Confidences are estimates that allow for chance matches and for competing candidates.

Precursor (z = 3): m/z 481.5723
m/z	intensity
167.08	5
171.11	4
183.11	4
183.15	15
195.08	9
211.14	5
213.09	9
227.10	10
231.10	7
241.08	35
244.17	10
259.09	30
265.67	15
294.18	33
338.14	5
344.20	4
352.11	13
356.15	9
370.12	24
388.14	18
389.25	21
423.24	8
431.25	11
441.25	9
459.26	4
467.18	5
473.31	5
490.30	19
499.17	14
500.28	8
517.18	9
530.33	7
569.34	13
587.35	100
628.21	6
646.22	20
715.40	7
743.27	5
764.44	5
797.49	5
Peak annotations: 389.25 [y2 +K[+114.0429]K] | 490.30 [y3 +T] | 587.35 [y4 +P] | 294.18 [y4++] | 797.49 [y6 +PL] | 259.09 [b2 +EE] | 388.14 [b3 +E] | 517.18 [b4 +E] | 646.22 [b5 +E] | 743.27 [b6 +P] | 569.34 [y4-H2O] | 241.08 [b2-H2O] | 370.12 [b3-H2O] | 499.17 [b4-H2O] | 628.21 [b5-H2O] | 231.10 [a2] | 183.15 [PL-CO internal] | 211.14 [PL internal] | 227.10 [EP internal] | 338.14 [EEP-H2O internal] | 344.20 [TK[+114.0429] internal] | 356.15 [EEP internal] | 423.24 [PTK[+114.0429]-H2O internal] | 441.25 [PTK[+114.0429] internal]
Ranking: {"EEEEEPLPTK[+114.0429]K": "95%", "EEEEEPLPTKK[+114.0429]": "5%"}
The fragments leave the site open.
Modified residues: a diglycine remnant of ubiquitin on K10 | Elemental formula: C61H99N15O25 | Intensity explained: 78% | Cleavages seen: 8 of 10 | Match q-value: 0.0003 | Protein: Anthrax toxin receptor 2 (ANTXR2, P58335) | Position in protein: 362-372 | Organism: Homo sapiens

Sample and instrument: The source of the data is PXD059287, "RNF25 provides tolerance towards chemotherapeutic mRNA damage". In terms of species, the sample is from Homo sapiens. The study asks how cells tolerate RNA damage caused by the chemotherapeutic nucleoside analogue azacytidine, and identifies RNF25 as a resistance factor and GCN1/GCN2 as mediators of the integrated stress response. Triple-SILAC-labelled HAP1 cells of different genotypes (control AAVS, RNF25, GCN1 or GCN2 knockout) were treated with cytidine or azacytidine for 4 hours. Labels were pooled, and ubiquitylome (diGly) and phosphoproteome enrichments were analysed. Recorded for this sample: strain: HAP1; material: cells; dose: 5 µM; time: 4 hours; extract: diGly (ubiquitin remnant) peptide enrichment. Digested with trypsin. Setup: Q Exactive Plus, HCD.